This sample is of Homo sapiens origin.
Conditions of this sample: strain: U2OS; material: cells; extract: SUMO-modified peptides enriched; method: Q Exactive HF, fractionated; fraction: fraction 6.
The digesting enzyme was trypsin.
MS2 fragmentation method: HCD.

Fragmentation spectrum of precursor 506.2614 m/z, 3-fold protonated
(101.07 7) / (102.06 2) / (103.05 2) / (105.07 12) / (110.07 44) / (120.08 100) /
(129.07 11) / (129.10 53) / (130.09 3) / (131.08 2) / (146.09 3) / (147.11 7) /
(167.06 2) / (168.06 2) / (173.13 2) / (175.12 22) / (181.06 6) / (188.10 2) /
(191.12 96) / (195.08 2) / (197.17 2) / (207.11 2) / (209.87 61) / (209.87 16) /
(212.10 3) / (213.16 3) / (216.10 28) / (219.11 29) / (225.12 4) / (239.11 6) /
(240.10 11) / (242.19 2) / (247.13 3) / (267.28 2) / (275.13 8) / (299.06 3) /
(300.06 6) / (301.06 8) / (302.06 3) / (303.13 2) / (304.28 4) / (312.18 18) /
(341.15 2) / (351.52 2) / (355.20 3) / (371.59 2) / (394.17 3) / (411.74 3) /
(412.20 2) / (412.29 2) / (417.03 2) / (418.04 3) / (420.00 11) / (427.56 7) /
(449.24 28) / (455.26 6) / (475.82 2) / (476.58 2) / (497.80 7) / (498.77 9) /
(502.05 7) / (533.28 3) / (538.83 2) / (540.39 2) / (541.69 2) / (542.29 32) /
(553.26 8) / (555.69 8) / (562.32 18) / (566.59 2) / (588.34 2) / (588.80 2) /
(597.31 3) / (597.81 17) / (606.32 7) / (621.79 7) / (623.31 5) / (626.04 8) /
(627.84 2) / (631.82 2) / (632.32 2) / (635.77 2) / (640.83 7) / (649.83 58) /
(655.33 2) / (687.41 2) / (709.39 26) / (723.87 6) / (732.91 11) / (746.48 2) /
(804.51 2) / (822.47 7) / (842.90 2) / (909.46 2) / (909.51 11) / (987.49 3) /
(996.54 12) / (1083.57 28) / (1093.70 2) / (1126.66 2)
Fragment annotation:
101.07 imm. Q
110.07 imm. H
120.08 imm. F
175.12 y1
188.10 internal SQ-CO
191.12 a2
216.10 internal SQ
219.11 b2
225.12 y3 2+
247.13 internal HH-CO
275.13 internal HH
303.13 internal SQS
312.18 y2
355.20 y5 2+
411.74 y6 2+
449.24 y3
455.26 y7 2+
498.77 y8 2+
533.28 y9-H2O 2+
542.29 y9 2+
562.32 y4
597.31 y10-H2O 2+
597.81 y10-NH3 2+
606.32 y10 2+
640.83 y11-H2O 2+
649.83 y11 2+
709.39 y5
822.47 y6
909.51 y7
996.54 y8
1083.57 y9
ID: AFSQSSSLFLHHR
Posterior probability: 0.99
Other contenders: none found
Elemental formula: C68H101N21O19; Matched intensity: 62%; Protein match: Zinc finger protein 251 (ZNF251, Q9BRH9); Protein positions: 385-397